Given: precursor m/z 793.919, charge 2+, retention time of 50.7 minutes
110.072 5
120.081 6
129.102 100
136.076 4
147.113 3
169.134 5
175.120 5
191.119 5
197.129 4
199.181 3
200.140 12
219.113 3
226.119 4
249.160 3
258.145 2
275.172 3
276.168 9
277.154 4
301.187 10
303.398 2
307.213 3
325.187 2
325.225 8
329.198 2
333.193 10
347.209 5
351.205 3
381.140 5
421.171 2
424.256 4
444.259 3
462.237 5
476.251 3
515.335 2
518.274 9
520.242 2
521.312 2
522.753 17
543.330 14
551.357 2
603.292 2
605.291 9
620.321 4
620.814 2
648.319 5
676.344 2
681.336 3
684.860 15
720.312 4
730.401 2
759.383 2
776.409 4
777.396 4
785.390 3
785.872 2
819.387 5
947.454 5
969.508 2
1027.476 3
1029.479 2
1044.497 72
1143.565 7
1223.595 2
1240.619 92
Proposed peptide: FAKPVPQVDEAETR
Estimated probability: 99%
Could also be: none found
PTMs: none
Chemical formula: C70H111N19O23
Calculated mass: 1585.8100 Da
Matched intensity: 61%
Protein: Something about silencing protein 10 (UTP3, Q9NQZ2)
Position in protein: 189-202
Observed mass: 1585.823 Da
Specificity: one end was not made by the enzyme
Residues the ladder does not order: F1-A2, A11-E12
What each peak is:
110.072 5 none
120.081 6 Imm-F
129.102 100 none
136.076 4 none
147.113 3 none
169.134 5 int. PV-CO
175.120 5 y1
191.119 5 a2
197.129 4 int. PV
199.181 3 none
200.140 12 int. AK
219.113 3 b2
226.119 4 int. PQ
249.160 3 none
258.145 2 none
275.172 3 none
276.168 9 y2
277.154 4 none
301.187 10 none
303.398 2 none
307.213 3 none
325.187 2 int. VPQ
325.225 8 int. KPV
329.198 2 b3-H2O
333.193 10 none
347.209 5 b3
351.205 3 none
381.140 5 none
421.171 2 none
424.256 4 int. VPQV
444.259 3 b4
462.237 5 none
476.251 3 y4
515.335 2 a5
518.274 9 none
520.242 2 none
521.312 2 int. PVPQV
522.753 17 y9++
543.330 14 b5
551.357 2 none
603.292 2 none
605.291 9 y5
620.321 4 none
620.814 2 y11++
648.319 5 none
676.344 2 y12-NH3++
681.336 3 none
684.860 15 y12++
720.312 4 y6
730.401 2 none
759.383 2 none
776.409 4 none
777.396 4 none
785.390 3 none
785.872 2 none
819.387 5 y7
947.454 5 y8
969.508 2 none
1027.476 3 y9-NH3
1029.479 2 none
1044.497 72 y9
1143.565 7 y10
1223.595 2 y11-NH3
1240.619 92 y11

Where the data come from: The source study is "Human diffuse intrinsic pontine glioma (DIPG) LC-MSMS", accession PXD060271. In terms of species, the sample is from Homo sapiens. The sample was digested using trypsin. Instrument and fragmentation method: Q Exactive HF, HCD.